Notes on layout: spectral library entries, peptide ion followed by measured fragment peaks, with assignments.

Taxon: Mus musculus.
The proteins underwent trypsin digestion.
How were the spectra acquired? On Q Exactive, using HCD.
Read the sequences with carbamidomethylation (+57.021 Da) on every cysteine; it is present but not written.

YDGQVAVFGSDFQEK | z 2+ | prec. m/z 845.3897
<pre>
120.081,33.1 = immonium F
129.102,28.2 = y1-18
136.076,86.1 = immonium Y
147.113,11.7 = y1
175.120,20.3
186.087,40.1 = GQ internal
223.107,24.6
233.093,12.4
235.109,12.3
240.134,12.4
251.103,31.3 = a2
258.145,15.8 = y2-18
279.097,64.1 = b2
285.155,14.3 = GQV internal
301.114,43.6 = DGQ internal
335.135,15.2
336.117,17.9 = b3
353.146,35.4
386.204,19.6 = y3-18
387.188,25.3 = y3-17
400.182,13.4 = DGQV internal
404.214,11.5 = y3
407.152,25.7
446.165,15.8 = b4-18
464.177,31.4 = b4
518.218,12.6
537.316,13.0
551.284,42.6 = y4
666.310,14.3 = y5
753.340,20.8 = y6
810.363,60.9 = y7
811.354,13.8
818.434,26.0
957.431,100.0 = y8
1018.463,30.8
1056.501,36.2 = y9
1106.556,12.4
1127.535,62.9 = y10
1226.617,16.1 = y11
1289.625,14.8
</pre>
Reliability: 0.99